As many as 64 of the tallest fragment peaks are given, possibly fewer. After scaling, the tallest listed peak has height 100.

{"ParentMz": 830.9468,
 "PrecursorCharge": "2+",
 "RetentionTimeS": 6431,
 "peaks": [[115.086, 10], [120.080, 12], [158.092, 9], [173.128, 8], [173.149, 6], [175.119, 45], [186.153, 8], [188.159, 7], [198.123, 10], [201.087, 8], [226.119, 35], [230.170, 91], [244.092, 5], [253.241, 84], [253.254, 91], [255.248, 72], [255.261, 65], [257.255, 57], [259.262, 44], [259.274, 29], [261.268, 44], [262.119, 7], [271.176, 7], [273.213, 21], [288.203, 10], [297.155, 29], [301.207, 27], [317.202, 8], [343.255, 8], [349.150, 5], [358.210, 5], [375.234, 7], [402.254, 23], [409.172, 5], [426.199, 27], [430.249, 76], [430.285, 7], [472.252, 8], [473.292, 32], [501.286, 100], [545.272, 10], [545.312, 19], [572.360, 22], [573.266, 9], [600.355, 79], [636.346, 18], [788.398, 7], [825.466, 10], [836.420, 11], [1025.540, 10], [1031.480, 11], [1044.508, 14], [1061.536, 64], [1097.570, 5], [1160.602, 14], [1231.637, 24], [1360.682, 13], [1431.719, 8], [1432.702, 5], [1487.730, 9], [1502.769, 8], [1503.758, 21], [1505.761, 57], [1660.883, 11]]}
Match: [TMT6plex]-AEAVPQAEFNSLR
P(correct): 0.99
Also possible: nothing close
Mods: a TMT 6/10/11-plex tag on the N-terminus
Molecular formula: C70[13C]4H118N19[15N]O23
Monoisotopic mass: 1659.8783 Da
Mass error: +0.4 ppm
Explained intensity: 52%
Bond coverage: 9 of 12
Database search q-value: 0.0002
Source protein: Ribosome-binding protein 1 (MGAL_10B058790, A0A8B6CZE9)
Residues: 96-108
Measured neutral mass: 1659.879 Da
Order not shown by the fragments: P5-Q6, A7-E8, F9-N10
Peak identities: 175.119 y1 | 288.203 y2 | 375.234 y3 | 636.346 y5 | 836.420 y7 | 1061.536 y9 | 1160.602 y10 | 1231.637 y11 | 1360.682 y12 | 301.207 b1 | 430.249 b2 | 501.286 b3 | 600.355 b4 | 825.466 b6 | 1025.540 b8 | 158.092 y1-NH3 | 271.176 y2-NH3 | 358.210 y3-NH3 | 472.252 y4-NH3 | 1044.508 y9-NH3 | 273.213 a1 | 402.254 a2 | 473.292 a3 | 572.360 a4 | 1660.883 parent | 297.155 internal PQA | 349.150 internal FNS | 426.199 internal PQAE | 573.266 internal PQAEF | 120.080 imm(F) | 230.170 tag ion

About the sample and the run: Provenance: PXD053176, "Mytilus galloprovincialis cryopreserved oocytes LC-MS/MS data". The sample material stems from Mytilus galloprovincialis. Conditions of this sample: material: oocytes; multiplexed conditions: seawater control, DMSO 1.5 M, ethylene glycol 1.5 M, each cryoprotectant with flash freezing or monitored slow freezing; fraction: 3. Peptides were generated by digestion with trypsin. Analysis was carried out on LTQ Orbitrap Elite.